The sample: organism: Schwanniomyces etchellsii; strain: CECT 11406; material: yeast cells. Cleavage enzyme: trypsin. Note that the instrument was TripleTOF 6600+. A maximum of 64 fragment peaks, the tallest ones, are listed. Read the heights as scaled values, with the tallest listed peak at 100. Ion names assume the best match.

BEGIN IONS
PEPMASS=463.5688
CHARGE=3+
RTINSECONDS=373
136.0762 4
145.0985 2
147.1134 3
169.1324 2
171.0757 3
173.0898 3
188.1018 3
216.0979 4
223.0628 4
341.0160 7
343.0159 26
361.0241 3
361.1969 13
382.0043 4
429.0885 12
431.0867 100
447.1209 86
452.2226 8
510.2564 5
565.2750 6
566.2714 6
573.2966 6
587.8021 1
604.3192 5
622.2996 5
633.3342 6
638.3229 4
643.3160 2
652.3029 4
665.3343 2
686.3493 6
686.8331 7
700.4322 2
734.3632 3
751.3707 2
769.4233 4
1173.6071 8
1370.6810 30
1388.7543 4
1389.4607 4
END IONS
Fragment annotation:
y1: 147.1134
y4: 510.2564
y5: 638.3229
y10: 1173.6071
b2: 216.0979
y11-NH3++: 622.2996
b4-NH3: 452.2226
b7-NH3: 734.3632
a2: 188.1018
Proposed peptide: QSPRPGQQSFEK, probability 90%
Intensity explained: 10%; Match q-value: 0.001; Observed mass: 1387.685 Da; Order not fixed by the main ion series: Q1-S2, P3-Q7, S9-E11